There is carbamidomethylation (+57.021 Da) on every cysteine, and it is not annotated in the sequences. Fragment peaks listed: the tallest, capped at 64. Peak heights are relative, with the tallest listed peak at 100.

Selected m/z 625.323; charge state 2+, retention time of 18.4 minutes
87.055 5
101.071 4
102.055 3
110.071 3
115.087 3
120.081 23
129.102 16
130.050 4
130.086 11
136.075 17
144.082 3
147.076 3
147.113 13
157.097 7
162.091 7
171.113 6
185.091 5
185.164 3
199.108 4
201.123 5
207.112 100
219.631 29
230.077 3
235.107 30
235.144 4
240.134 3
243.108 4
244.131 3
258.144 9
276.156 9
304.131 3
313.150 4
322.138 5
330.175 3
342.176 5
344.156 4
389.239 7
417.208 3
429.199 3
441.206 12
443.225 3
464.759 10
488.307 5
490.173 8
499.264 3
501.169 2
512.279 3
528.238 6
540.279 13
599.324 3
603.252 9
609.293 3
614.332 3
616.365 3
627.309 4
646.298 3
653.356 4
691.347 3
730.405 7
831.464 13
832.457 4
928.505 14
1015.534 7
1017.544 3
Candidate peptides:
1. SFSPTNQVIEK: confident
Share of listed intensity explained: 71%
Protein: Cullin-1, putative (PF3D7_0811000, Q8IAU5)
Protein positions: 795-805
Protein's organism: Plasmodium falciparum
Cleavage: one end was not made by the enzyme
Stretches of unproven order: S1-F2
Matched peaks:
m/z 147.113: y_1
m/z 276.156: y_2
m/z 389.239: y_3
m/z 488.307: y_4
m/z 616.365: y_5
m/z 730.405: y_6
m/z 831.464: y_7
m/z 928.505: y_8
m/z 464.759: y_8^2
m/z 1015.534: y_9
m/z 235.107: b_2
m/z 322.138: b_3
m/z 129.102: y_1-18
m/z 130.086: y_1-17
m/z 258.144: y_2-18
m/z 499.264: y_9-18^2
m/z 304.131: b_3-18
m/z 207.112: a_2
m/z 157.097: internal SP-28
m/z 171.113: internal PT-28
m/z 185.091: internal SP
m/z 199.108: internal PT
m/z 243.108: internal NQ
m/z 313.150: internal PTN
m/z 342.176: internal NQV
m/z 344.156: internal TNQ
m/z 441.206: internal PTNQ
m/z 443.225: internal TNQV
m/z 540.279: internal PTNQV
m/z 653.356: internal PTNQVI
m/z 87.055: immonium N
m/z 101.071: immonium Q
m/z 102.055: immonium E
m/z 120.081: immonium F

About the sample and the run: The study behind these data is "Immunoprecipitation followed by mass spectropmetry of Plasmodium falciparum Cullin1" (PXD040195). The material is from Plasmodium falciparum 3D7. Conditions of this sample: material: parasite lysate (asexual erythrocytic stages); genotype: PfCullin-1 GFP knock-in; treatment: GFP-Trap immunoprecipitation; time: asynchronous culture; medium: RPMI 1640-albumax with human erythrocytes; extract: GFP-Trap eluate, in-gel tryptic digest. Cleavage enzyme: trypsin. Instrument = Q Exactive HF; fragmentation = HCD.